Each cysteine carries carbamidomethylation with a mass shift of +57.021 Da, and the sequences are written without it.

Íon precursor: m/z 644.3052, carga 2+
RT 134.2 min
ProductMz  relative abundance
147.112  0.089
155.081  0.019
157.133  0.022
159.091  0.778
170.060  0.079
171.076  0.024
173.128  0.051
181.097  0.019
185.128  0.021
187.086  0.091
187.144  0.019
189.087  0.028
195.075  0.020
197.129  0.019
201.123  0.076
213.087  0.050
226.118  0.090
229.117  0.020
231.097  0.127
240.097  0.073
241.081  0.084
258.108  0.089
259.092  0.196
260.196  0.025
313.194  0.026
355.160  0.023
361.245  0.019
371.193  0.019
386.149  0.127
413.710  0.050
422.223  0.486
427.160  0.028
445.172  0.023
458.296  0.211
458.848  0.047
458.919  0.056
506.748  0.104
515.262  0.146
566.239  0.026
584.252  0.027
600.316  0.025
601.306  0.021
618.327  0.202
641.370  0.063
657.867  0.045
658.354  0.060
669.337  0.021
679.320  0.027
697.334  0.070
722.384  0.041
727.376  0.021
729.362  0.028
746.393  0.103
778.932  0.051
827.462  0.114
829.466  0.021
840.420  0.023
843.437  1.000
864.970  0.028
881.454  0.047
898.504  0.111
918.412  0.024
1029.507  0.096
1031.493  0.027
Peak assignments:
ion	m/z
y(7)	843.437
immonium W	159.091
y(7)++	422.223
y(4)	458.296
y(5)	618.327
b(2)	259.092
y(8)++	515.262
a(2)	231.097
internal PQC	386.149
y(8)-NH3++	506.748
y(8)	1029.507
internal PQ	226.118
y(1)	147.112
b(2)-H2O	241.081
internal PQCPTI	697.334
y(7)-NH3++	413.710
b(3)-H2O	427.160
y(6)-NH3	729.362
internal PQCPT	584.252
y(2)	260.196
y(5)-H2O	600.316
b(3)	445.172
y(5)-NH3	601.306
y(3)	361.245
Proposed peptide: EQ(deam)WPQCPTIK
Confidence in the match: secure
Calculated mass: 1286.5965 Da; Explained intensity: 70%; Source protein: Cathepsin B (CTSB, P07858); Taxon: Homo sapiens; Residues the ladder does not order: E1-Q2, P4-Q5

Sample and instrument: The origin of the sample is Homo sapiens. The sample: strain: U2OS; material: whole cell lysate; method: SILAC (light vs heavy arginine), Q Exactive Top10 DDA. Peptides were produced with trypsin as the protease. Dissociation method: HCD.